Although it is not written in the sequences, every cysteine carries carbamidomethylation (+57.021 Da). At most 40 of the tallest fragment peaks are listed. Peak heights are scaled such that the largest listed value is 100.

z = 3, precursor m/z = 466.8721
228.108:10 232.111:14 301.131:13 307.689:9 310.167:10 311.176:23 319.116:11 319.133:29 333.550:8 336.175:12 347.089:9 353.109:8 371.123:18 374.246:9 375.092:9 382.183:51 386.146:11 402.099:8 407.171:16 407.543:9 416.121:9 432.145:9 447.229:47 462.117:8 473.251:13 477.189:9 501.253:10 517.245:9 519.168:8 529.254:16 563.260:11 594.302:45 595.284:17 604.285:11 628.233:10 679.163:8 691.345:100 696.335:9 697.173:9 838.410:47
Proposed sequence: DGECVFPFHYK (90%)
Formula: C65H87N15O18S
Error: -9.2 ppm
Matched intensity: 37%
Observed mass: 1397.594 Da
Order not shown by the fragments: D1-V5, H9-K11
Ions assigned: y3 at 447.229 | FPFH internal at 529.254 | y4 at 594.302 | y5 at 691.345 | y6 at 838.410

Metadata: Experimental condition: organism: Macaca fascicularis; material: sperm. Protease used: trypsin. Spectra from timsTOF Pro.